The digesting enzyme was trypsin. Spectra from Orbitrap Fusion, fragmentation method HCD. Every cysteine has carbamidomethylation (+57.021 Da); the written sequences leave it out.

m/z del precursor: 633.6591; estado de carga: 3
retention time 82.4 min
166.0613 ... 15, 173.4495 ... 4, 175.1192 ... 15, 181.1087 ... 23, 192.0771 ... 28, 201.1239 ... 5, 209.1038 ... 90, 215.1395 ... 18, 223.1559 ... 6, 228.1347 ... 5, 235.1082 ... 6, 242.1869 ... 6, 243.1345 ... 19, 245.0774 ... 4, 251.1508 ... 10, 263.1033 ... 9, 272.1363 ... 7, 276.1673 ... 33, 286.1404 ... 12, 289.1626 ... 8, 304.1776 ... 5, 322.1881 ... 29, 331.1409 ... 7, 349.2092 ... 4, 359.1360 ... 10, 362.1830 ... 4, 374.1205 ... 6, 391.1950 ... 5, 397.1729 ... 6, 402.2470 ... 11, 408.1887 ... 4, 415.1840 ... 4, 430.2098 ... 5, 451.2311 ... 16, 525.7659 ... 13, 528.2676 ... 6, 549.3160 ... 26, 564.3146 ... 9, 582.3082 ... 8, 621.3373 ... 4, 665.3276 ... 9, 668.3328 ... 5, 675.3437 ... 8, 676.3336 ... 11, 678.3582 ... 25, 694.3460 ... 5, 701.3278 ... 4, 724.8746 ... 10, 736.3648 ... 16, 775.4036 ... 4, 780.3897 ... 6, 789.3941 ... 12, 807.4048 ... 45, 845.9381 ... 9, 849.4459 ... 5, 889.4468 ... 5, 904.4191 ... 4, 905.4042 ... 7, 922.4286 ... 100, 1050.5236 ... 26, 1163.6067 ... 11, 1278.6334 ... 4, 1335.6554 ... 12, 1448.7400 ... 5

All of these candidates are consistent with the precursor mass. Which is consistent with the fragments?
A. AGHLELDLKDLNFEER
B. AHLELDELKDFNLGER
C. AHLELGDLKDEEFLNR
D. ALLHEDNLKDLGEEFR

C, i.e. AHLELGDLKDEEFLNR. Counting the matched b and y ions gives 11 for A, 11 for B, 25 for C and 9 for D.

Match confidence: confident, 99%
Ions assigned: 175.1192 y1, 289.1626 y2, 402.2470 y3, 549.3160 y4, 678.3582 y5, 807.4048 y6, 922.4286 y7, 1050.5236 y8, 525.7659 y8++, 1163.6067 y9, 582.3082 y9++, 1278.6334 y10, 1335.6554 y11, 668.3328 y11++, 1448.7400 y12, 724.8746 y12++, 789.3941 y13++, 845.9381 y14++, 209.1038 b2, 322.1881 b3, 451.2311 b4, 564.3146 b5, 621.3373 b6, 736.3648 b7, 849.4459 b8, 272.1363 y2-NH3, 904.4191 y7-H2O, 905.4042 y7-NH3, 780.3897 y13-H2O++, 304.1776 b3-H2O, 181.1087 a2, 215.1395 internal LE-CO, 223.1559 internal HL-CO, 228.1347 internal LN, 242.1869 internal LK, 243.1345 internal LE, 245.0774 internal DE, 251.1508 internal HL, 286.1404 internal LGD, 374.1205 internal DEE, 415.1840 internal ELGD